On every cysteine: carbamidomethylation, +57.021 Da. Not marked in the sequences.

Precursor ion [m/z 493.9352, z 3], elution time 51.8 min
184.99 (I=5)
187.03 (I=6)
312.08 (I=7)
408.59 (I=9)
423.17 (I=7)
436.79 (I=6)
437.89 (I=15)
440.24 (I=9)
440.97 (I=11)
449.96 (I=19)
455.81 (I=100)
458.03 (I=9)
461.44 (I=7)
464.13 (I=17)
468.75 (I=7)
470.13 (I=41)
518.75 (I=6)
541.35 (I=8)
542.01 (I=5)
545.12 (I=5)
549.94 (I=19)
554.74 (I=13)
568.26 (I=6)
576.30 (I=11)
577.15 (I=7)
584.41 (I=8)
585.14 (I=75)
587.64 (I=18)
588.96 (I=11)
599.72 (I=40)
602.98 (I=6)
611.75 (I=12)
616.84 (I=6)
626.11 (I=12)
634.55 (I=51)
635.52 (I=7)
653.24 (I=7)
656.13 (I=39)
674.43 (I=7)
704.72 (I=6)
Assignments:
541.35  y10^2+
585.14  y11^2+ +S
634.55  y12^2+ +V
455.81  y13^3+ +P
312.08  b3 +DPV
584.41  b6 +SNA
653.24  b7-H2O
Proposed peptide: DPVSNASKALKHVN
Match probability: 90%
Also possible: none close
PTMs: none; Calculated mass: 1478.7841 Da; Intensity explained: 39%; Taxon: Schizosaccharomyces pombe; Measured neutral mass: 1478.784 Da

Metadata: organism=Schizosaccharomyces pombe OY26. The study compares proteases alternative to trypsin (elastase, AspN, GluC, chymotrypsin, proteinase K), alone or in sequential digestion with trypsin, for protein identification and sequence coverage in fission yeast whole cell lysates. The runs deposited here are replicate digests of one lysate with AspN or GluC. Sample details: strain: oy26; material: whole cell lysate; extract: in-gel digest with AspN. The protease here was Asp-N. The spectra come from LTQ Orbitrap Elite, and fragmentation was by CID. MS2 resolution: low (0.5 m/z tolerance).